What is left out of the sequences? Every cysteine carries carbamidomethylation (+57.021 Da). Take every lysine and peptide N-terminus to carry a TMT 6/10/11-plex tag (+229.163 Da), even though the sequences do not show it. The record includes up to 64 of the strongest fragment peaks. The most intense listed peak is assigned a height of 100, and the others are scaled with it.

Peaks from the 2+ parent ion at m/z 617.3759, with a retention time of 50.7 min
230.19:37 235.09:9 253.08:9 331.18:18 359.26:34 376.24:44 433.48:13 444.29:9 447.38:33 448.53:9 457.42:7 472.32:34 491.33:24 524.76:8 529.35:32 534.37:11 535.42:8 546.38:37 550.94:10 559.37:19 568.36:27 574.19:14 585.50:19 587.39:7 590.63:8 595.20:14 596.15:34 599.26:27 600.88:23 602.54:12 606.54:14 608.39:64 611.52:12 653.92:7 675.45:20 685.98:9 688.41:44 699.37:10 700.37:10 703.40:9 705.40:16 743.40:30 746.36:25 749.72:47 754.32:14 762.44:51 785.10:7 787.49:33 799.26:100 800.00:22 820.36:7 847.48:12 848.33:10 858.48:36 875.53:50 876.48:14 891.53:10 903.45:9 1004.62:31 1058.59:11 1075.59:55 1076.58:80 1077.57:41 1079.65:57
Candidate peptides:
- ELSEVAK (99%)
Explained intensity: 35%
Cleavages seen: 6 of 6
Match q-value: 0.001
Protein: Isoform 3 of F-box only protein 38 (FBXO38, Q6PIJ6-3)
Taxon: Homo sapiens
Neutral mass: 1232.737 Da
Order taken from the database: none
Interpreted peaks: 331.18 a1, 359.26 b1, 376.24 y1, 444.29 a2, 447.38 y2, 448.53 y2 M+1, 472.32 b2, 546.38 y3, 559.37 b3, 608.39 p-H2O^2+, 675.45 y4, 688.41 b4, 762.44 y5, 787.49 b5, 858.48 b6, 875.53 y6, 876.48 y6 M+1

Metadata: The sample material stems from Homo sapiens. Experimental condition: fraction: 18. The peptides come from proteins digested with trypsin. Run on Orbitrap Fusion Lumos, fragmented with CID. Fragment masses are of low resolution, good to about 0.5 m/z.